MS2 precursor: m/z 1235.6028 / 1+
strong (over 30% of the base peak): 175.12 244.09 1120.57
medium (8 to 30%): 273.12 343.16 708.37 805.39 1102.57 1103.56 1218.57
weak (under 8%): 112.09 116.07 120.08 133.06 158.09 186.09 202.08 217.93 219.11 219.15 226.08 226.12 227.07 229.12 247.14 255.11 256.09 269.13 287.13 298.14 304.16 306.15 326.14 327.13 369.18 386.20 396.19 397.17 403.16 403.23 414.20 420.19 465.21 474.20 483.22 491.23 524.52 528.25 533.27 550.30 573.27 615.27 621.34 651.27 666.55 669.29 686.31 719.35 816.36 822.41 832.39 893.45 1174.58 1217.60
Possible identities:
- DQVANSAFVER: 99%
Mods: none
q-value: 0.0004
Source protein: Heat shock protein HSP 90-alpha (Hsp90aa1, P07901)
Neutral mass: 1234.596 Da
Residues the ladder does not order: none
Marked peaks: 1120.57 [y10], 175.12 [y1], 244.09 [b2], 1103.56 [y10-NH3], 1218.57 [parent-NH3], 343.16 [b3], 1102.57 [y10-H2O], 273.12 [internal ANS], 805.39 [y7-NH3], 708.37 [y6], 816.36 [b8-NH3], 621.34 [y5], 414.20 [b4], 120.08 [F immonium], 304.16 [y2], 1217.60 [parent-H2O], 893.45 [y8], 550.30 [y4], 158.09 [internal AN-CO], 420.19 [internal NSAF], 669.29 [b7-NH3], 255.11 [internal ANS-H2O], 615.27 [b6], 112.09 [R-NH3 immonium], 219.15 [internal FV-CO], 202.08 [internal NS], 386.20 [a4], 822.41 [y7], 686.31 [b7], 403.23 [y3], 306.15 [internal SAF], 229.12 [internal VE], 247.14 [internal FV], 186.09 [internal AN], 528.25 [b5], 219.11 [internal AF]

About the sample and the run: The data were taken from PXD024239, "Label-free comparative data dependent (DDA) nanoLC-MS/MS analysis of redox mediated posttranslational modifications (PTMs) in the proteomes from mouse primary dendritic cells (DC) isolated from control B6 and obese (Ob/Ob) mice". The sample was taken from Mus musculus. The sample was digested using trypsin. The mass spectrometer used for acquisition was Q Exactive HF.